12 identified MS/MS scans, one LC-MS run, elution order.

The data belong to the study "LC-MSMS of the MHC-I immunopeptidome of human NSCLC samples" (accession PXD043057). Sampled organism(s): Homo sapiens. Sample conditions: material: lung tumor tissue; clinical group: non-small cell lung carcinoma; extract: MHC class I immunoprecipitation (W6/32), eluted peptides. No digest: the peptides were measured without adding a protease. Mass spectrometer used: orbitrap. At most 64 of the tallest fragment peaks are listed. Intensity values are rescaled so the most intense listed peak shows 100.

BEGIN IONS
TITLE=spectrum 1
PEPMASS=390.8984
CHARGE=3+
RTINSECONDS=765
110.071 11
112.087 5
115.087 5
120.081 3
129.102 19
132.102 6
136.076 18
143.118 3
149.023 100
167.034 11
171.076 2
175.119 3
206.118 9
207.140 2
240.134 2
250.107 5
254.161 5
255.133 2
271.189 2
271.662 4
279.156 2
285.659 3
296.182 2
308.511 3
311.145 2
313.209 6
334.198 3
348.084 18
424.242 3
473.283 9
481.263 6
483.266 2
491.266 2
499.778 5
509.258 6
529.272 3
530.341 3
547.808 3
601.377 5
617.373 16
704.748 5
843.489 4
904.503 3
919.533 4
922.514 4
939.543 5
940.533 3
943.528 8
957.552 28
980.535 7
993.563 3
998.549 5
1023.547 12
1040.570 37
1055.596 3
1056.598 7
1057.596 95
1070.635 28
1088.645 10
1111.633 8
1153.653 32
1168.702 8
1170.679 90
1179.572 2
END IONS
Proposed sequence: RRQEKQRGL (high)
Precursor error: -0.7 ppm
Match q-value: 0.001
Annotation:
mz,ion
112.087,imm R-NH3
132.102,y1
285.659,b4^2
296.182,b2-NH3
313.209,b2
424.242,b3-NH3
473.283,y4
601.377,y5
1170.679,parent

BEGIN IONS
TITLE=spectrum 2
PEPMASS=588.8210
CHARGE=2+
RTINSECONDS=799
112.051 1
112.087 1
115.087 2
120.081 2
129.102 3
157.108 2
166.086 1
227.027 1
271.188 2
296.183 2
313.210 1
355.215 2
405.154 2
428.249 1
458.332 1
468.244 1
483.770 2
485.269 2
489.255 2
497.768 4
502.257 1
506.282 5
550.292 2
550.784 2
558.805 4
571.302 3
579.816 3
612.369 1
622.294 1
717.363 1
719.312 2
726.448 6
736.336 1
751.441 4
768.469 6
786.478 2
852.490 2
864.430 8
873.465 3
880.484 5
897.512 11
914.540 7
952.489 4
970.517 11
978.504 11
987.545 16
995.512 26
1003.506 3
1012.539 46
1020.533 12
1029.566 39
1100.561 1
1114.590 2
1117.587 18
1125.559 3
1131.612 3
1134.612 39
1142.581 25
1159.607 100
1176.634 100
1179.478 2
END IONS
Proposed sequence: RRKNGRENF (high)
Precursor error: +0.2 ppm
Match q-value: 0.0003
Annotation:
mz,ion
112.087,imm R-NH3
120.081,imm F
166.086,y1
296.183,b2-NH3
313.210,b2
497.768,b8-NH3^2
502.257,y8-NH3^2
506.282,b8^2
579.816,parent-H2O^2
612.369,b5
622.294,y5
719.312,y6-NH3
736.336,y6
751.441,b6-NH3
768.469,b6
864.430,y7
880.484,b7-NH3
897.512,b7
1003.506,y8-NH3
1020.533,y8
1176.634,parent

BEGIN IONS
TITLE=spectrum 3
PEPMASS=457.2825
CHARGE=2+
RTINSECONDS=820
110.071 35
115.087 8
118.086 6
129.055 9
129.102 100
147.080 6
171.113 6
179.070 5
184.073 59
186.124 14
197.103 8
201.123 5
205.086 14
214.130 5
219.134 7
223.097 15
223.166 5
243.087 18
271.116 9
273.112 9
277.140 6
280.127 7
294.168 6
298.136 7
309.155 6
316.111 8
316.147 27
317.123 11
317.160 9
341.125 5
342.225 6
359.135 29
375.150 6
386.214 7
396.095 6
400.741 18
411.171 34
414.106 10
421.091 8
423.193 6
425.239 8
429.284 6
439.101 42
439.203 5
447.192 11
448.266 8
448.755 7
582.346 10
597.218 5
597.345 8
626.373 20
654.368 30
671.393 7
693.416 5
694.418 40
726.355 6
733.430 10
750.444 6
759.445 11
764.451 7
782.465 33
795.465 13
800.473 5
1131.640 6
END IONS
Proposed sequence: GRKPTGGKL (high)
Precursor error: -0.1 ppm
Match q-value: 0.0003
Annotation:
mz,ion
197.103,b2-NH3
214.130,b2
342.225,b3
597.345,b6
626.373,a7
654.368,b7
764.451,b8-H2O
782.465,b8

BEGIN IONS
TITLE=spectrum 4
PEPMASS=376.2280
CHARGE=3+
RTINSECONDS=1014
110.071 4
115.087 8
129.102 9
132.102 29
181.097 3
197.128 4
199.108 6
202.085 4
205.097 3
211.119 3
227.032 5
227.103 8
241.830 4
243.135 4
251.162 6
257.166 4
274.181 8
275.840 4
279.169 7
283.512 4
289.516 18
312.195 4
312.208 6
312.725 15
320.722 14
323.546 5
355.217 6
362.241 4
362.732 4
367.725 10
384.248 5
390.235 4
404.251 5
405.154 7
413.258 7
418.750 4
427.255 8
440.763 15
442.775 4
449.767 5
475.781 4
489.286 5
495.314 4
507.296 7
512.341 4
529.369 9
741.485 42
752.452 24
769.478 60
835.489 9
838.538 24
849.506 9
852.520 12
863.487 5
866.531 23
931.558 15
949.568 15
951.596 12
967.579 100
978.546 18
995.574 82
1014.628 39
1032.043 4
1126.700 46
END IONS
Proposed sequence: ARRKKEPEL (very high)
Precursor error: +0.3 ppm
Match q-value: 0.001
Annotation:
mz,ion
132.102,y1
211.119,b2-NH3
243.135,y2-H2O
312.208,b5-NH3^2
320.722,b5^2
384.248,b3
489.286,b8-H2O^2
495.314,b4-NH3
512.341,b4
741.485,a6
752.452,b6-NH3
769.478,b6
838.538,a7
849.506,b7-NH3
866.531,b7
967.579,a8
978.546,b8-NH3
995.574,b8

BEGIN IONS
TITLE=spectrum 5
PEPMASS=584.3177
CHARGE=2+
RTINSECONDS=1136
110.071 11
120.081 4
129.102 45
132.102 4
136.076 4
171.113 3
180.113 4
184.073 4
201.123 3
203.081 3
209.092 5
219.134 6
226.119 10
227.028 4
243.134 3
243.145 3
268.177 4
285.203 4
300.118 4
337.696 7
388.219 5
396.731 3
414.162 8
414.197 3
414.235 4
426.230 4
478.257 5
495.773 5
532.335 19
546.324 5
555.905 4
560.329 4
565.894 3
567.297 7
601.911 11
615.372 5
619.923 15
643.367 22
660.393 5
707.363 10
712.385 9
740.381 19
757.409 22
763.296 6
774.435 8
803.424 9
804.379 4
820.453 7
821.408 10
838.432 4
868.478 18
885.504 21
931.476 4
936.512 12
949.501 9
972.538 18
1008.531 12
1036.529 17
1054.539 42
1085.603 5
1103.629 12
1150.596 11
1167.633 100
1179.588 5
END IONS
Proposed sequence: KRQFM(ox)NKSL (high)
Precursor error: -1.9 ppm
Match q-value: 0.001
Annotation:
mz,ion
120.081,imm F
132.102,y1
201.123,y2-H2O
219.134,y2
268.177,b2-NH3
285.203,b2
532.335,a4
560.329,b4
643.367,b5-CH4SO
707.363,b5
757.409,b6-CH4SO
804.379,b6-NH3
821.408,b6
885.504,b7-CH4SO
949.501,b7
972.538,b8-CH4SO
1036.529,b8
1167.633,parent

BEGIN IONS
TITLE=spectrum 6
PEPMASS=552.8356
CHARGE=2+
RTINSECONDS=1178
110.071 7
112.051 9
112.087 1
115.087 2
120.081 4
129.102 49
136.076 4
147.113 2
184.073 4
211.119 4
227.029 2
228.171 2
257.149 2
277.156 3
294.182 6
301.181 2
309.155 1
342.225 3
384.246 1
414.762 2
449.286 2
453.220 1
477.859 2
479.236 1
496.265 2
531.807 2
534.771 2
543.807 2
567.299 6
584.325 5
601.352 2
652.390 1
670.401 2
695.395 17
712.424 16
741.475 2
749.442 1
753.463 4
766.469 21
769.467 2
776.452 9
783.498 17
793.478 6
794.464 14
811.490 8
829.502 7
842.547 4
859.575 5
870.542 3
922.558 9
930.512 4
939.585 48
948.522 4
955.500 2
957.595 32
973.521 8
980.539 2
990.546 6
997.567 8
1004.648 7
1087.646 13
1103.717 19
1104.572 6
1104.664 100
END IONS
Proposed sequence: ARREAKVKF (very high)
Precursor error: +0.3 ppm
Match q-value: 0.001
Annotation:
mz,ion
112.087,imm R-NH3
120.081,imm F
211.119,b2-NH3
257.149,b4^2
277.156,y2-NH3
294.182,y2
384.246,b3
496.265,b4-NH3
567.299,b5-NH3
584.325,b5
695.395,b6-NH3
712.424,b6
783.498,a7
793.478,b7-H2O
794.464,b7-NH3
811.490,b7
922.558,b8-NH3
939.585,b8
1104.664,parent

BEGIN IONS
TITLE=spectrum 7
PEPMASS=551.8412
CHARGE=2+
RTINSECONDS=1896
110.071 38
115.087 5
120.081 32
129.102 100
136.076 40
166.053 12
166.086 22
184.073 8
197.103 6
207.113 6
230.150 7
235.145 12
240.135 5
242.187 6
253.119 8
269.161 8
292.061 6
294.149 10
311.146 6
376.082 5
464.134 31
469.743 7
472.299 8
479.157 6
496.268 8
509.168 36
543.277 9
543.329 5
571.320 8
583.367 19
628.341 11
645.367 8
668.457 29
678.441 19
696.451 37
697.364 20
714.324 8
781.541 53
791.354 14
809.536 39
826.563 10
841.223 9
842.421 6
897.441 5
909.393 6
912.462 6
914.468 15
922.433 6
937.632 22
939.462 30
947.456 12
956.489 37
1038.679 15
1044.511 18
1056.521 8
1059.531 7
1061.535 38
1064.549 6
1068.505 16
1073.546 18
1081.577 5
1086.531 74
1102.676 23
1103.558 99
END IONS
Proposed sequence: GRLQKLLKM(ox) (high)
Precursor error: -1.3 ppm
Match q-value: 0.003
Annotation:
mz,ion
166.053,y1
197.103,b2-NH3
230.150,y2-CH4SO
294.149,y2
543.329,parent-NH3^2
583.367,b5
668.457,a6
678.441,b6-H2O
696.451,b6
781.541,a7
809.536,b7
937.632,b8
1102.676,parent

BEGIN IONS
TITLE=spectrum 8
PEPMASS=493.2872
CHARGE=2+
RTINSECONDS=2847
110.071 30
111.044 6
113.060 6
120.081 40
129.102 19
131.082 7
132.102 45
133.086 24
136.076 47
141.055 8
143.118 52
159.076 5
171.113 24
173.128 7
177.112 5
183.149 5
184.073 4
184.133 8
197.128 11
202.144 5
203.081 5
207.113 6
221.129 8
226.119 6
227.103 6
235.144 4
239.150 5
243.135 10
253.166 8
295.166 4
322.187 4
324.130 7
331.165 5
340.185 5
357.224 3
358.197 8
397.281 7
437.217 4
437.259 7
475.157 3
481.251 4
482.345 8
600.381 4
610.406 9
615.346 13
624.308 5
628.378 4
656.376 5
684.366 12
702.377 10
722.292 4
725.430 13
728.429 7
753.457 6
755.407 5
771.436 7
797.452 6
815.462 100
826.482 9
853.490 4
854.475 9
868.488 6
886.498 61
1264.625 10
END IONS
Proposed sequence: VASLRTPEL (very high)
Precursor error: -0.6 ppm
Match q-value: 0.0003
Annotation:
mz,ion
131.082,int(AS-CO)
132.102,y1
143.118,a2
159.076,int(AS)
171.113,b2
227.103,int(PE)
243.135,y2-H2O
340.185,y3-H2O
357.224,int(SLR)
358.197,y3
600.381,a6
615.346,y5
628.378,b6
725.430,b7
728.429,y6
797.452,y7-H2O
815.462,y7
826.482,a8
854.475,b8
868.488,y8-H2O
886.498,y8

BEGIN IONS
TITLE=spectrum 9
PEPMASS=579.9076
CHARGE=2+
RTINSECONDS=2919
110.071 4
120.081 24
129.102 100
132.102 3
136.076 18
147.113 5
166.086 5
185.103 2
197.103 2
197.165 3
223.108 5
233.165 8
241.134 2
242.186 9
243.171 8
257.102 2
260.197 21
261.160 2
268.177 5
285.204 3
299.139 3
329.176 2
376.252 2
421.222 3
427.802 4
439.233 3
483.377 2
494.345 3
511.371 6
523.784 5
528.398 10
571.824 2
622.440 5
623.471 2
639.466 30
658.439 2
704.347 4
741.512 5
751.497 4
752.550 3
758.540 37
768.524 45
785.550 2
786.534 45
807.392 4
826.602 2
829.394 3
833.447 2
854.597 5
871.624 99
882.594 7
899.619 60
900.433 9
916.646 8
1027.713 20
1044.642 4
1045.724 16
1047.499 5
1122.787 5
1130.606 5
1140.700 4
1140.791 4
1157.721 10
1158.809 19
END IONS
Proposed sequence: KRILKFLKL (very high)
Precursor error: -0.5 ppm
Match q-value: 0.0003
Annotation:
mz,ion
120.081,imm F
132.102,y1
242.186,y2-H2O
243.171,y2-NH3
260.197,y2
268.177,b2-NH3
285.204,b2
483.377,a4
494.345,b4-NH3
511.371,b4
622.440,b5-NH3
639.466,b5
758.540,a6
768.524,b6-H2O
786.534,b6
871.624,a7
882.594,b7-NH3
899.619,b7
1027.713,b8
1158.809,parent

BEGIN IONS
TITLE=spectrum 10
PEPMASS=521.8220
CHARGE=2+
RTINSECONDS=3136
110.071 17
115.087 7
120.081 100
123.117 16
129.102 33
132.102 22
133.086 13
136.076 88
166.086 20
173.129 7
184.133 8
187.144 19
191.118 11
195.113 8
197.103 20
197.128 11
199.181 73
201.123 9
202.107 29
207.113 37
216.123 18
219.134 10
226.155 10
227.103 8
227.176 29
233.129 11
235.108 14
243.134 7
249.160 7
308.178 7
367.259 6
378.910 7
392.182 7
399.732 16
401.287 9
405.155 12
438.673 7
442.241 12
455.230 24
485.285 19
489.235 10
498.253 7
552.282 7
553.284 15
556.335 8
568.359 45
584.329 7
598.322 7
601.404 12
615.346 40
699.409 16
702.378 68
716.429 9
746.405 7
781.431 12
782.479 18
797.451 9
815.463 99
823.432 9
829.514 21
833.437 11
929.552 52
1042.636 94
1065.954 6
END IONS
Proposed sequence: GRLDTVRLL (high)
Precursor error: -0.0 ppm
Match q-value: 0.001
Annotation:
mz,ion
132.102,y1
197.103,b2-NH3
227.176,y2-H2O
399.732,b7^2
401.287,y3
442.241,b4
601.404,y5
699.409,y6-NH3
716.429,y6
781.431,b7-NH3
829.514,y7
1042.636,parent

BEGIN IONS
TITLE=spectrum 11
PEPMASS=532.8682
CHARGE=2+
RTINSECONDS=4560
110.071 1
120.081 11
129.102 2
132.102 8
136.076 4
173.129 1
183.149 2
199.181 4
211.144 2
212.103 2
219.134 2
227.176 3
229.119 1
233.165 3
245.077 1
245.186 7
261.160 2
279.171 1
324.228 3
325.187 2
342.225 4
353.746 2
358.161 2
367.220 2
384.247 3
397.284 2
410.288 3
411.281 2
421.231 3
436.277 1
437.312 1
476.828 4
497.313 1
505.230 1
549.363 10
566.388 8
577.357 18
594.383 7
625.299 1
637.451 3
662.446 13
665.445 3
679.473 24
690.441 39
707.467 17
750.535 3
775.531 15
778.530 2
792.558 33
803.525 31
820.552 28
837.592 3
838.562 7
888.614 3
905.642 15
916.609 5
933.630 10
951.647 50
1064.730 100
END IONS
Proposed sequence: ARRPLLLLL (very high)
Precursor error: -1.1 ppm
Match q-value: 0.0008
Annotation:
mz,ion
132.102,y1
227.176,y2-H2O
245.186,y2
324.228,int(PLL)
367.220,b3-NH3
384.247,b3
437.312,int(PLLL)
566.388,a5
577.357,b5-NH3
594.383,b5
679.473,a6
690.441,b6-NH3
707.467,b6
792.558,a7
803.525,b7-NH3
820.552,b7
837.592,y7
905.642,a8
916.609,b8-NH3
933.630,b8
1064.730,parent

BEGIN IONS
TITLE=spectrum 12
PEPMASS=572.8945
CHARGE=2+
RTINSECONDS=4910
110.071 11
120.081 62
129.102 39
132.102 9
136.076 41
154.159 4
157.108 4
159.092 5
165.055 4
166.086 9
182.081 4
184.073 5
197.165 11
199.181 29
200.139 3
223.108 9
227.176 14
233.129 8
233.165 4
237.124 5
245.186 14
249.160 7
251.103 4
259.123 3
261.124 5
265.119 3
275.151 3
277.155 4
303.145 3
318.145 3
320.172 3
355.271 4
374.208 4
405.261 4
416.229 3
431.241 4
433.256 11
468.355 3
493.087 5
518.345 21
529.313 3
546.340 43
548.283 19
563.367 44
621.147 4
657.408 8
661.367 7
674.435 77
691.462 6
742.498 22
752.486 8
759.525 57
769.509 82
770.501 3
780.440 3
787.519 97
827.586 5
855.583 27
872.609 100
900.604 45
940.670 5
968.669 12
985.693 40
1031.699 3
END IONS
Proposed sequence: RYLIKLLLL (very high)
Precursor error: +0.1 ppm
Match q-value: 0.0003
Annotation:
mz,ion
132.102,y1
136.076,imm Y
227.176,y2-H2O
245.186,y2
249.160,int(YL-CO)
277.155,int(YL)
303.145,b2-NH3
320.172,b2
355.271,int(LIK)
405.261,a3
416.229,b3-NH3
433.256,b3
468.355,int(LIKL)
518.345,a4
529.313,b4-NH3
546.340,b4
657.408,b5-NH3
674.435,b5
759.525,a6
769.509,b6-H2O
787.519,b6
872.609,a7
900.604,b7